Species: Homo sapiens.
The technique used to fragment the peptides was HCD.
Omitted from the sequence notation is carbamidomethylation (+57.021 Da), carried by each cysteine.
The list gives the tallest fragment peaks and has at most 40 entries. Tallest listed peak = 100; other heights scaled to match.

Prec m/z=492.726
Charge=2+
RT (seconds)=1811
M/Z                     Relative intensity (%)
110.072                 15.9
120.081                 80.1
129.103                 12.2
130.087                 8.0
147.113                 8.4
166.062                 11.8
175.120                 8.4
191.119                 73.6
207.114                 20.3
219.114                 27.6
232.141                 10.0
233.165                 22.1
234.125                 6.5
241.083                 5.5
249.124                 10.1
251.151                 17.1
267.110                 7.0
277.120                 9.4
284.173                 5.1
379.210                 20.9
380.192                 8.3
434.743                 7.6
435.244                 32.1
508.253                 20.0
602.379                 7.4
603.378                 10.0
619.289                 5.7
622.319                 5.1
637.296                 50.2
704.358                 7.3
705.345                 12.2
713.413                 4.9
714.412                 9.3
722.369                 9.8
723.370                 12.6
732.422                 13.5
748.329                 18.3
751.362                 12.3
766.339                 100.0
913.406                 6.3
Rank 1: AFEEEFGR
Reliability: 99%
Modified residues: none
Taxon: Homo sapiens
Residues whose order the peaks leave open: none
Peak annotations: {"y6+": 766.339, "imm(F)": 120.081, "a2+": 191.119, "y5+": 637.296, "b2+": 219.114, "y3+": 379.210, "y4+": 508.253, "y6-H2O+": 748.329, "int(FE-CO)": 249.124, "y2+": 232.141, "int(FE)": 277.120, "y1+": 175.120, "y7+": 913.406, "y5-H2O+": 619.289}